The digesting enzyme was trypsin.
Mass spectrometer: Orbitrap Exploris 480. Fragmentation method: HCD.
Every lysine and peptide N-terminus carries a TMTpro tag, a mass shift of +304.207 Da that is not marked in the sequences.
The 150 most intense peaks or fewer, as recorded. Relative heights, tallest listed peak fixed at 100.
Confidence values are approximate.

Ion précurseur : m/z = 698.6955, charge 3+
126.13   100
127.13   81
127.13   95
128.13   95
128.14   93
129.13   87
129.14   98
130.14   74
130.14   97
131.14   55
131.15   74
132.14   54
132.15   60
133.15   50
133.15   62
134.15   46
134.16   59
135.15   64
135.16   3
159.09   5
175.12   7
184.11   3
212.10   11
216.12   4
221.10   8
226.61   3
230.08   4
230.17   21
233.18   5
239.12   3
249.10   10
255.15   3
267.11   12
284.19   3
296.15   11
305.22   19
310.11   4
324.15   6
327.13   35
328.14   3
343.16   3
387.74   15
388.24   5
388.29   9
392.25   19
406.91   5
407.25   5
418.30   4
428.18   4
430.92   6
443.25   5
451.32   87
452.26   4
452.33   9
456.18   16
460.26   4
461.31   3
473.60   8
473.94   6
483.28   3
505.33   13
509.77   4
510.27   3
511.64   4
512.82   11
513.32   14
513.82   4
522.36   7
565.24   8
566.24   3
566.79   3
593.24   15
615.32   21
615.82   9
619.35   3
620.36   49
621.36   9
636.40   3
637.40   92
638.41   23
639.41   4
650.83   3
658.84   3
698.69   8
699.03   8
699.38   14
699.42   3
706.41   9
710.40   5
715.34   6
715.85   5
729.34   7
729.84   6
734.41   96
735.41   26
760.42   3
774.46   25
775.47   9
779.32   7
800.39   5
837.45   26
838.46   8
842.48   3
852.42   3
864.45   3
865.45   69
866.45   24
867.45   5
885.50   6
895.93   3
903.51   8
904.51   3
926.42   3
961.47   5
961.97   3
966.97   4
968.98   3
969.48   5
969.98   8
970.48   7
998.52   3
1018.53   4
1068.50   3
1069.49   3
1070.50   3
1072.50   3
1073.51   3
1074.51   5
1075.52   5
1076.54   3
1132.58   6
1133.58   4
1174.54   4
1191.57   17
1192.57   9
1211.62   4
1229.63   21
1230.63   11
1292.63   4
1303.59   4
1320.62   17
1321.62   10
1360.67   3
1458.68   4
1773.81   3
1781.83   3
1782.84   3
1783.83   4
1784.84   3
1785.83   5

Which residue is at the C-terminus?
Lysine [K].

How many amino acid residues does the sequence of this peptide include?
The peptide has 12 residues.

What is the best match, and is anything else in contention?
SLDNMPNDEHWK, probability 99%

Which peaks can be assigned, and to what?
451.32 y1 +K, 637.40 y2 +W, 774.46 y3 +H, 387.74 y3++, 903.51 y4 +E, 452.26 y4++, 1018.53 y5 +D, 509.77 y5++, 1132.58 y6 +N, 566.79 y6++, 1229.63 y7 +P, 615.32 y7++, 1360.67 y8 +M, 392.25 b1 +S, 505.33 b2 +L, 620.36 b3 +D, 734.41 b4 +N, 865.45 b5 +M, 1076.54 b7 +PN, 1191.57 b8 +D, 1320.62 b9 +E, 729.34 b10++ +H, 885.50 y4-H2O, 443.25 y4-H2O++, 1211.62 y7-H2O, 1174.54 b8-NH3, 1303.59 b9-NH3, 706.41 a4, 837.45 a5, 1292.63 a9, 698.69 p+++, 184.11 int PN-CO, 212.10 int PN, 230.08 int DN, 239.12 int EH-CO, 249.10 int EH-H2O, 267.11 int EH, 296.15 int HW-CO, 324.15 int HW, 327.13 int PND, 343.16 int LDN, 456.18 int PNDE, 593.24 int PNDEH, 779.32 int PNDEHW, 159.09 imm. W, 305.22 cleaved tag, 126.13 reporter, 127.13 reporter, 127.13 reporter, 128.13 reporter, 128.14 reporter, 129.13 reporter, 129.14 reporter, 130.14 reporter, 130.14 reporter, 131.14 reporter, 131.15 reporter, 132.14 reporter, 132.15 reporter, 133.15 reporter, 133.15 reporter, 134.15 reporter, 134.16 reporter, 135.15 reporter, 135.16 reporter, 328.14 int PND iso1, 388.24 y3++ iso1, 452.33 y1 iso1, 510.27 y5++ iso1, 615.82 y7++ iso1, 621.36 b3 iso1, 638.41 y2 iso1, 639.41 y2 iso2, 699.03 p+++ iso1, 729.84 b10++ iso1, 735.41 b4 iso1, 775.47 y3 iso1, 838.46 a5 iso1, 866.45 b5 iso1, 867.45 b5 iso2, 904.51 y4 iso1, 1133.58 y6 iso1, 1192.57 b8 iso1, 1230.63 y7 iso1, 1321.62 b9 iso1